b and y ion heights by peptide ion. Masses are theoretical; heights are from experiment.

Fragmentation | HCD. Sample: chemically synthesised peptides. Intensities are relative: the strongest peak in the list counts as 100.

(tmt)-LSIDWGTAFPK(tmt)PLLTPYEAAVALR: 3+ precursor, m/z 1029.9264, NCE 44
175.119  27 (y1); 288.203  4 (y2); 343.254  37 (b1); 359.240  6 (y3); 430.286  46 (b2);
458.309  4 (y4); 529.346  6 (y5); 543.370  14 (b3); 600.383  23 (y6); 658.397  100 (b4);
729.425  5 (y7); 837.985  5 (b11++); 844.477  11 (b5); 886.038  1 (y14++); 886.511  2 (b12++);
892.489  3 (y8); 901.498  23 (b6); 934.564  2 (y15++); 943.053  2 (b13++); 989.541  28 (y9);
999.595  2 (b14++); 1002.546  20 (b7); 1073.583  18 (b8); 1090.589  8 (y10); 1203.673  9 (y11);
1220.651  10 (b9); 1316.757  3 (y12); 1413.810  37 (y13); 1771.068  1 (y14); 1868.121  4 (y15)

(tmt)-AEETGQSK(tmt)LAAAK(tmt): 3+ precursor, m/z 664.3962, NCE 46
301.207  71 (b1); 376.276  100 (y1); 430.250  77 (b2); 447.313  59 (y2); 518.350  62 (y3);
530.368  12 (y6++); 559.292  93 (b3); 589.387  70 (y4); 645.359  40 (b8++); 660.340  36 (b4);
701.901  21 (b9++); 702.471  53 (y5); 717.362  51 (b5); 737.419  15 (b10++); 845.420  62 (b6);
932.452  44 (b7)

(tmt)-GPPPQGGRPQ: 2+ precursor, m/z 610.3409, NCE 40
147.076  23 (y1); 244.129  79 (y2); 287.192  100 (b1); 370.196  17 (y7++); 384.244  46 (b2);
400.230  3 (y3); 418.722  38 (y8++); 467.249  13 (y9++); 481.297  8 (b3); 488.780  52 (b8++);
514.273  15 (y5); 537.306  4 (b9++); 642.332  5 (y6); 706.409  19 (b5); 739.385  33 (y7);
763.430  6 (b6); 820.451  18 (b7); 836.437  42 (y8); 933.490  48 (y9)

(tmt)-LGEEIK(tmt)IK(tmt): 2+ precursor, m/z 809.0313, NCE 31
343.254  55 (b1); 376.276  100 (y1); 400.276  19 (b2); 480.355  16 (y4++); 489.360  28 (y2);
529.318  37 (b3); 544.876  18 (y5++); 564.855  23 (b6++); 621.397  30 (b7++); 637.908  26 (y7++);
658.361  46 (b4); 771.445  25 (b5); 846.618  42 (y3); 959.702  37 (y4); 1088.744  36 (y5);
1128.703  47 (b6); 1217.787  8 (y6); 1241.787  45 (b7); 1274.808  85 (y7)

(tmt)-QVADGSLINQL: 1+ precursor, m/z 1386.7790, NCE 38
358.229  100 (b1); 374.203  1 (y3); 457.297  52 (b2); 528.334  25 (b3); 643.361  77 (b4);
700.383  26 (b5); 787.415  72 (b6); 900.499  26 (b7); 1013.583  8 (b8); 1127.626  5 (b9);
1255.684  1 (b10)

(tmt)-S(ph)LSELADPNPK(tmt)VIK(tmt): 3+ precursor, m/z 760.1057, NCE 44
376.276  82 (y1); 397.169  20 (b1); 473.347  6 (y4++); 489.360  51 (y2); 521.873  100 (y5++);
578.895  12 (y6++); 588.428  36 (y3); 627.421  52 (y7++); 684.934  2 (y8++); 720.453  3 (y9++);
726.327  10 (b4); 839.411  4 (b5); 941.574  2 (y13++); 945.686  3 (y4); 1025.475  3 (b7);
1042.739  12 (y5); 1253.835  5 (y7)

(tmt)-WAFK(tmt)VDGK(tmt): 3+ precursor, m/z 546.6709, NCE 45
376.276  14 (y1); 416.250  45 (b1); 433.297  100 (y2); 487.287  39 (b2); 496.310  7 (b4++);
502.829  4 (y5++); 545.844  2 (b5++); 548.324  32 (y3); 576.363  16 (y6++); 603.358  12 (b6++);
611.882  11 (y7++); 634.355  22 (b3); 647.393  26 (y4)

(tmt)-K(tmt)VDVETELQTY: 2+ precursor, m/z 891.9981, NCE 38
182.081  19 (y1); 283.129  9 (y2); 411.187  1 (y3); 515.321  41 (b5++); 565.845  37 (b6++);
587.428  13 (b1); 630.366  100 (b7++); 686.497  3 (b2); 686.908  18 (b8++); 750.937  10 (b9++);
801.523  21 (b3); 900.592  6 (b4); 1029.635  11 (b5); 1130.682  4 (b6); 1259.725  14 (b7);
1372.809  4 (b8)

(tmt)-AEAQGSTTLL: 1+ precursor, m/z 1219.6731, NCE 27
301.207  11 (b1); 430.250  35 (b2); 501.287  31 (b3); 629.346  64 (b4); 686.367  28 (b5);
719.393  5 (y7); 773.399  40 (b6); 790.430  3 (y8); 874.447  45 (b7); 919.473  3 (y9);
975.494  68 (b8); 1088.578  100 (b9)